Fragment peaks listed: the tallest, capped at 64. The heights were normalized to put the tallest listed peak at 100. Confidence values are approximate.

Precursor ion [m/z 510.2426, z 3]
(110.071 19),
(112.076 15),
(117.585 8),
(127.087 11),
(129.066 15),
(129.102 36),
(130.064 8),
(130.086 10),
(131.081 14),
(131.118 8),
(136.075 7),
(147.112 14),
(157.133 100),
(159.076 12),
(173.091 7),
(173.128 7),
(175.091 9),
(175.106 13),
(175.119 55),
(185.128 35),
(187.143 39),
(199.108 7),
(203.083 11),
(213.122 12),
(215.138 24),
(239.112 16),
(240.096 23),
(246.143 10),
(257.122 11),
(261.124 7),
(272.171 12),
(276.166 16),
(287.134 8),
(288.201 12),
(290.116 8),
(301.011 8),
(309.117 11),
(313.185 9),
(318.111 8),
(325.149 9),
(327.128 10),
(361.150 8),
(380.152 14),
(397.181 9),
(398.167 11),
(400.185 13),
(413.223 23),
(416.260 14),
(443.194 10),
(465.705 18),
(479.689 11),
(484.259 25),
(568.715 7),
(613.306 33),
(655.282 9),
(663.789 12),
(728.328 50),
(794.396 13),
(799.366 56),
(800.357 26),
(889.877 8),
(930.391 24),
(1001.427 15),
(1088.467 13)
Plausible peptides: {"ALQQSAMADEAHTR": "almost certain, 99%"}
Theoretical neutral mass: 1527.7100 Da | Bond coverage: 12 of 13 | Taxon: Nitrospira moscoviensis | Precursor neutral mass: 1527.706 Da | Order not fixed by the main ion series: A1-L2
Interpreted peaks: 175.12 = y1 | 276.17 = y2 | 413.22 = y3 | 484.26 = y4 | 613.31 = y5 | 728.33 = y6 | 799.37 = y7 | 400.19 = y7 2+ | 930.39 = y8 | 465.71 = y8 2+ | 1001.43 = y9 | 1088.47 = y10 | 185.13 = b2 | 313.19 = b3 | 663.79 = y12-H2O 2+ | 157.13 = a2 | 131.08 = internal SA-CO | 159.08 = internal SA | 175.09 = internal AM-CO | 203.08 = internal AM | 239.11 = internal HT | 257.12 = internal QQ | 287.13 = internal QSA | 290.12 = internal SAM | 318.11 = internal MAD | 361.15 = internal SAMA | 110.07 = immonium H

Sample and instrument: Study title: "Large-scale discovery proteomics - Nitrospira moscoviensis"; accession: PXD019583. Sampled organism(s): Nitrospira moscoviensis. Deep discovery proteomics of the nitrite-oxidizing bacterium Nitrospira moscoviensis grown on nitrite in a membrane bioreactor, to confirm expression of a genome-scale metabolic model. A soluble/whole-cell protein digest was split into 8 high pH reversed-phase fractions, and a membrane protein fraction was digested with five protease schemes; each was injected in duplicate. Sample details: run type: fraction series; strain: M-1; genome: NZ_CP011801.1; material: cells; medium: NOB mineral salts medium with nitrite; setting: membrane bioreactor, steady state; extract: soluble protein fraction, high pH reversed-phase fractionated; fraction: high pH fraction 2. Digestion enzyme: trypsin. Mass spectrometer: Q Exactive.